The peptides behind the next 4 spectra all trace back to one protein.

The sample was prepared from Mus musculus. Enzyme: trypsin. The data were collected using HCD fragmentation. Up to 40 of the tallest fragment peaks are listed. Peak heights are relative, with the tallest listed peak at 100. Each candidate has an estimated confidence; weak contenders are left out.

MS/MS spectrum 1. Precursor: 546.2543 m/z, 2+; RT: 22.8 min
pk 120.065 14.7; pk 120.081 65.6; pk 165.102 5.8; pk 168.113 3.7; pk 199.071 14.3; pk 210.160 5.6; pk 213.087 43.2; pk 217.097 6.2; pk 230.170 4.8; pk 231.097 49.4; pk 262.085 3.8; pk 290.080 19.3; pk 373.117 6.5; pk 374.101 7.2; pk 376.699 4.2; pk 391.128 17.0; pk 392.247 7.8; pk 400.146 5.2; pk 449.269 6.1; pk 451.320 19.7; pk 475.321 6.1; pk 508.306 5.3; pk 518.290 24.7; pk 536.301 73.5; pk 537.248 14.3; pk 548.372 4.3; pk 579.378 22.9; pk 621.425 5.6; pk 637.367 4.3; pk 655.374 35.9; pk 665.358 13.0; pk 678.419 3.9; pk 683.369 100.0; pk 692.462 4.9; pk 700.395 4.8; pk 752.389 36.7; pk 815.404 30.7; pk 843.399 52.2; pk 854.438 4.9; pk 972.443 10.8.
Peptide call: (tmtpro)-SGSFC(cam)ET
Confidence in the match: near certain
Assigned peaks: y1 (120.065), imm(F) (120.081), y2-H2O (231.097), internal-C(cam)E-CO (262.085), internal-C(cam)E (290.080), y3-H2O (391.128), b1 (392.247), b2 (449.269), a3 (508.306), b3-H2O (518.290), b3 (536.301), precursor-H2O²⁺ (537.248), a4 (655.374), b4-H2O (665.358), b4 (683.369), a5 (815.404), b5 (843.399), b6 (972.443)

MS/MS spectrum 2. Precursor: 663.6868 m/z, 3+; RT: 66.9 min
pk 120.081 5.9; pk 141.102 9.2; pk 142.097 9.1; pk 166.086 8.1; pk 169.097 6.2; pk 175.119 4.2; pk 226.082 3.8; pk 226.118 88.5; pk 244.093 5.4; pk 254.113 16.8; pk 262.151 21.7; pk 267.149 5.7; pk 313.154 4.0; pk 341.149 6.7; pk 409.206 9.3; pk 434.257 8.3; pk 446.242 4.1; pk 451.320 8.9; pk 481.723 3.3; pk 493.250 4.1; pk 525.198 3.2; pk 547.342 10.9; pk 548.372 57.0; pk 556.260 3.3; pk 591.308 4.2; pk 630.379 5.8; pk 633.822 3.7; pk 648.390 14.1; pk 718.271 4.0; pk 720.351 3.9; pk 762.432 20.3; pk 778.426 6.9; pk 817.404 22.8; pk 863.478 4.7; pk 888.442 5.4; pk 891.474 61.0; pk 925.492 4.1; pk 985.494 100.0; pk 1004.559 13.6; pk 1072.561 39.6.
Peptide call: (tmtpro)-ELTNEIPAPETLDSR
Confidence in the match: near certain
Assigned peaks: internal-PA-CO (141.102), internal-PA (169.097), y1 (175.119), internal-NE-H2O (226.082), internal-NE (244.093), y2 (262.151), y7²⁺ (409.206), b1 (434.257), y9²⁺ (493.250), b2 (547.342), internal-PETLD (556.260), y5 (591.308), b3-H2O (630.379), b3 (648.390), y6 (720.351), b4 (762.432), y7 (817.404), a5 (863.478), y8 (888.442), b5 (891.474), y9 (985.494), b6 (1004.559)

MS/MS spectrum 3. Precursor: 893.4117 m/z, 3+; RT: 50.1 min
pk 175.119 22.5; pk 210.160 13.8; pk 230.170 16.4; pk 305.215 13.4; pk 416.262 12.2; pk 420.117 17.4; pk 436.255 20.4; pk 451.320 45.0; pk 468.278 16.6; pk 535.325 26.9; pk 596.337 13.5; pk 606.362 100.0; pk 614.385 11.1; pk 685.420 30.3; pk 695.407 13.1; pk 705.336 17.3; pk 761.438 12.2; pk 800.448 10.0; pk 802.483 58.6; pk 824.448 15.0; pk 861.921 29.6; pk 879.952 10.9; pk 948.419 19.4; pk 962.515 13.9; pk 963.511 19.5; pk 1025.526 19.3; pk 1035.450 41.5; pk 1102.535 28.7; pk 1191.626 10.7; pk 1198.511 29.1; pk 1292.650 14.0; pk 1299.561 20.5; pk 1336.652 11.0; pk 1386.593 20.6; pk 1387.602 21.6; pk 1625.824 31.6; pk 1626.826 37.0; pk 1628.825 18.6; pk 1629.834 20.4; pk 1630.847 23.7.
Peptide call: (tmtpro)-MVAPVC(cam)GSDASTYSNEC(cam)ELQR
Confidence in the match: near certain
Assigned peaks: y1 (175.119), cleaved tag (305.215), y3 (416.262), internal-C(cam)GSD (420.117), b1 (436.255), b2 (535.325), b3 (606.362), y5 (705.336), b5 (802.483), y7 (948.419), b6 (962.515), y8 (1035.450), y9 (1198.511), y10 (1299.561), y11 (1386.593), y11 13C (1387.602)

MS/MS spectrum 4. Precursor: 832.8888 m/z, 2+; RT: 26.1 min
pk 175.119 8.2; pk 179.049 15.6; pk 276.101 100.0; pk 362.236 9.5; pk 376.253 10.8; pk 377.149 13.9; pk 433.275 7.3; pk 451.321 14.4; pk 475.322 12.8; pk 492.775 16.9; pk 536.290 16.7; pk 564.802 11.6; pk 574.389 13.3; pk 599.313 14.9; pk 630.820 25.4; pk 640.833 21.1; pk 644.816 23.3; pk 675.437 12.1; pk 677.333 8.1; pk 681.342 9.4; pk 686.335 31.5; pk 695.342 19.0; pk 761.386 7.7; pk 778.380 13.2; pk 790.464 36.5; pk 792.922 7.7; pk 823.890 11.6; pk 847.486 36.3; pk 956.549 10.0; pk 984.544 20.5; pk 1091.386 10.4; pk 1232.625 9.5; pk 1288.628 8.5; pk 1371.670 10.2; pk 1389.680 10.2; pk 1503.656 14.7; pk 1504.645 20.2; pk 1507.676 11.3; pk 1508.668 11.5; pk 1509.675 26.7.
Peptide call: (tmtpro)-GIVTDGHSGC(cam)TPC(cam)
Confidence in the match: near certain
Assigned peaks: y1 (179.049), y2 (276.101), b1 (362.236), y3 (377.149), b2 (475.322), b7²⁺ (492.775), b8²⁺ (536.290), b9²⁺ (564.802), b3 (574.389), b10²⁺ (644.816), b4 (675.437), b11-H2O²⁺ (686.335), b11²⁺ (695.342), b5 (790.464), precursor-H2O²⁺ (823.890), b6 (847.486), a7 (956.549), b7 (984.544), y10 (1091.386), b10 (1288.628), b11-H2O (1371.670), b11 (1389.680)

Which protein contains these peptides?
Agrin (Agrn, A2ASQ1).